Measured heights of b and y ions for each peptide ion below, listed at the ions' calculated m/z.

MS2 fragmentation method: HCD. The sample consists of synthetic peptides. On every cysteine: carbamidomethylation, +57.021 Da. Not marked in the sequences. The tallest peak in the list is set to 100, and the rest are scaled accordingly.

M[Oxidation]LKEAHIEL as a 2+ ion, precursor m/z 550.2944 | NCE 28
(132.102, 3) [y1]
(261.127, 3) [b2]
(261.145, 7) [y2]
(363.684, 70) [b6 2+]
(374.229, 8) [y3]
(389.222, 1) [b3]
(420.226, 36) [b7 2+]
(484.747, 100) [b8 2+]
(511.287, 4) [y4]
(582.325, 4) [y5]
(589.301, 5) [b5]
(711.367, 7) [y6]
(726.360, 52) [b6]
(839.462, 35) [y7]
(952.546, 2) [y8]

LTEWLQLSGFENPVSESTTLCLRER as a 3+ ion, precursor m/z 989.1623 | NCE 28
(175.119, 4) [y1]
(215.139, 6) [b2]
(344.182, 10) [b3]
(530.261, 15) [b4]
(568.298, 2) [y9 2+]
(643.345, 9) [b5]
(676.335, 3) [y11 2+]
(771.404, 6) [b6]
(774.396, 9) [y13 2+]
(831.417, 10) [y14 2+]
(884.488, 4) [b7]
(895.939, 9) [y15 2+]
(969.473, 10) [y16 2+]
(971.520, 2) [b8]
(997.984, 47) [y17 2+]
(1041.500, 100) [y18 2+]
(1098.042, 64) [y19 2+]
(1135.589, 2) [y9]
(1162.071, 63) [y20 2+]
(1218.613, 35) [y21 2+]
(1311.653, 11) [y22 2+]
(1376.174, 4) [y23 2+]

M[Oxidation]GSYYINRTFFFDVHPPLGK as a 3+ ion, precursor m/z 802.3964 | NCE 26
(147.113, 3) [y1]
(204.134, 10) [y2]
(205.064, 53) [b2]
(292.096, 20) [b3]
(374.229, 10) [y7 2+]
(414.271, 10) [y4]
(505.277, 3) [y9 2+]
(511.324, 100) [y5]
(578.811, 7) [y10 2+]
(648.383, 17) [y6]
(698.821, 3) [b11 2+]
(747.451, 13) [y7]
(780.920, 3) [y13 2+]
(829.869, 10) [b13 2+]
(837.941, 13) [y14 2+]
(862.478, 13) [y8]
(894.483, 23) [y15 2+]
(947.933, 13) [b15 2+]
(976.015, 23) [y16 2+]
(1009.547, 17) [y9]
(1057.547, 20) [y17 2+]
(1101.062, 13) [y18 2+]
(1129.573, 10) [y19 2+]
(1156.615, 10) [y10]

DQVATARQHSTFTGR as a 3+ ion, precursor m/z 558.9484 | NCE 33
(175.119, 3) [y1]
(244.093, 51) [b2]
(333.188, 2) [y3]
(343.161, 7) [b3]
(403.201, 2) [y7 2+]
(414.198, 1) [b4]
(480.257, 3) [y4]
(545.281, 3) [y9 2+]
(547.771, 2) [b10 2+]
(580.800, 10) [y10 2+]
(581.304, 12) [y5]
(631.323, 32) [y11 2+]
(666.842, 100) [y12 2+]
(668.336, 11) [y6]
(671.829, 2) [b12 2+]
(716.376, 78) [y13 2+]
(805.395, 2) [y7]
(870.443, 2) [b8]
(933.454, 2) [y8]

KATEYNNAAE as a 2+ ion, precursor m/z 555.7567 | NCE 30
(148.060, 100) [y1]
(200.139, 6) [b2]
(219.098, 66) [y2]
(411.193, 77) [b7 2+]
(430.230, 12) [b4]
(446.712, 42) [b8 2+]
(593.293, 9) [b5]
(707.336, 25) [b6]
(821.379, 78) [b7]
(892.416, 70) [b8]
(963.453, 36) [b9]

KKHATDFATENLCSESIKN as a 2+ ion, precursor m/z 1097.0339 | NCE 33
(133.061, 7) [y1]
(257.197, 36) [b2]
(261.156, 100) [y2]
(374.240, 25) [y3]
(394.256, 22) [b3]
(461.272, 23) [y4]
(465.293, 19) [b4]
(566.341, 16) [b5]
(622.307, 25) [b11 2+]
(677.346, 25) [y6]
(678.849, 15) [b12 2+]
(681.368, 34) [b6]
(758.864, 14) [b13 2+]
(802.380, 18) [b14 2+]
(828.436, 15) [b7]
(837.377, 26) [y7]
(866.902, 21) [b15 2+]
(899.473, 34) [b8]
(910.418, 30) [b16 2+]
(966.960, 19) [b17 2+]
(968.939, 32) [y17 2+]
(1031.007, 14) [b18 2+]
(1064.504, 26) [y9]

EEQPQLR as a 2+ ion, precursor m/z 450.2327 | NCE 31
(175.119, 10) [y1]
(257.161, 17) [y4 2+]
(259.092, 4) [b2]
(288.203, 9) [y2]
(387.151, 1) [b3]
(416.262, 6) [y3]
(513.314, 100) [y4]
(641.373, 16) [y5]
(770.416, 1) [y6]

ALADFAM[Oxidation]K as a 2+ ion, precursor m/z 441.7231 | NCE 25
(147.113, 3) [y1]
(185.128, 47) [b2]
(256.166, 5) [b3]
(294.148, 5) [y2]
(349.663, 2) [y6 2+]
(365.185, 4) [y3]
(371.193, 1) [b4]
(406.205, 6) [y7 2+]
(512.254, 14) [y4]
(627.281, 21) [y5]
(698.318, 100) [y6]
(811.402, 3) [y7]

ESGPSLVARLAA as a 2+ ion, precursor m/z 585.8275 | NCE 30
(161.092, 8) [y2]
(217.082, 6) [b2]
(274.103, 2) [b3]
(274.176, 2) [y3]
(430.277, 16) [y4]
(449.279, 40) [y9 2+]
(477.790, 7) [y10 2+]
(501.314, 67) [y5]
(505.785, 3) [b10 2+]
(541.304, 3) [b11 2+]
(571.272, 3) [b6]
(600.383, 100) [y6]
(670.341, 2) [b7]
(713.467, 32) [y7]
(800.499, 25) [y8]
(897.552, 13) [y9]
(954.573, 15) [y10]
(1010.563, 2) [b10]
(1041.605, 2) [y11]

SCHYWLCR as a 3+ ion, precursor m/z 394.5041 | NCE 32
(175.119, 45) [y1]
(224.620, 3) [y3 2+]
(248.070, 5) [b2]
(335.150, 100) [y2]
(385.129, 25) [b3]
(448.234, 86) [y3]
(467.721, 6) [y6 2+]
(547.737, 5) [y7 2+]
(548.192, 13) [b4]
(634.313, 38) [y4]
(734.271, 3) [b5]
(797.376, 42) [y5]

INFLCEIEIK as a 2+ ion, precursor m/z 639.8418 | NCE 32
(147.113, 14) [y1]
(228.134, 100) [b2]
(260.197, 17) [y2]
(375.203, 40) [b3]
(389.239, 15) [y3]
(396.202, 2) [y6 2+]
(452.744, 2) [y7 2+]
(488.287, 2) [b4]
(502.324, 16) [y4]
(526.278, 5) [y8 2+]
(631.366, 17) [y5]
(777.360, 3) [b6]
(791.397, 89) [y6]
(904.481, 59) [y7]
(1019.487, 2) [b8]
(1051.549, 69) [y8]
(1165.592, 30) [y9]